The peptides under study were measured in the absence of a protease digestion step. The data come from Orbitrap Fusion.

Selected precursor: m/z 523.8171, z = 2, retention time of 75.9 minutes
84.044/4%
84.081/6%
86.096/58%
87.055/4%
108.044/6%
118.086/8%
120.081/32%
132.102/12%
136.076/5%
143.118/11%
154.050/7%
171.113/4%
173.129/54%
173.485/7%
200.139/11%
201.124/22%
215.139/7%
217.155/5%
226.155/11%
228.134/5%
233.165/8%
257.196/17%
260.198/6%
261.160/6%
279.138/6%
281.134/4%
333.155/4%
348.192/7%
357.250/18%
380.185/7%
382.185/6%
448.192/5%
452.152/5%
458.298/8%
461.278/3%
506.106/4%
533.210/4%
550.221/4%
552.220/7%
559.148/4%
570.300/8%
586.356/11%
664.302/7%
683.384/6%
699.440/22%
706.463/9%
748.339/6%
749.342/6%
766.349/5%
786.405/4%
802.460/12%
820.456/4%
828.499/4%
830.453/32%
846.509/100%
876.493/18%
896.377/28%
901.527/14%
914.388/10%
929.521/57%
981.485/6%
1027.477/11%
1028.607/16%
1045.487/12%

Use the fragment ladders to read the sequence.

The precursor at m/z 523.8171, charge 2+, has a neutral mass of 1045.620 Da.

y series, reading in from the C-terminus, initial value water plus a proton (19.018):
y1 132.102: +113.084 = L/I
y2 260.198: +128.096 = K
y3 357.250: +97.052 = P
y4 458.298: +101.048 = T
y5 586.356: +128.058 = Q
y6 699.440: +113.084 = L/I
y7 846.509: +147.069 = F
Step from the final y ion to the whole peptide (MH+): 200.12 = a gap (could be L/I + S, or T + V, in either order)

Start at 1.007 (a proton) and follow the b series from the N-terminus:
b2 201.124: +200.117 = a gap (could be L/I + S, or T + V, in either order)
b3 348.192: +147.068 = F
b4 461.278: +113.086 = L/I

That gives <gap 200.117>FLQTPKL; these steps do not settle the rest. I and L are not distinguished.

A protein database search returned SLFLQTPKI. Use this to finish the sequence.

SL accounts for the 200.117 gap (calc. 200.116).
Peptide mass: 1045.617 Da (calculated).

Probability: 99%
Peak labels: 84.044 is immonium Q-NH3, 84.081 is immonium K-NH3, 86.096 is immonium L/I, 120.081 is immonium F, 132.102 is y1, 173.129 is a2, 201.124 is b2, 226.155 is int PK, 233.165 is int LF-CO, 260.198 is y2, 261.160 is int LF, 348.192 is b3, 357.250 is y3, 458.298 is y4, 461.278 is b4, 586.356 is y5, 699.440 is y6, 828.499 is y7-H2O, 846.509 is y7
Apparently also in the isolation window: GLNERLFVV (2+, m/z 523.81): 118.086 is y1, 171.113 is b2, 217.155 is y2, 570.300 is b5, 683.384 is b6, 830.453 is b7, 876.493 is y7, 929.521 is b8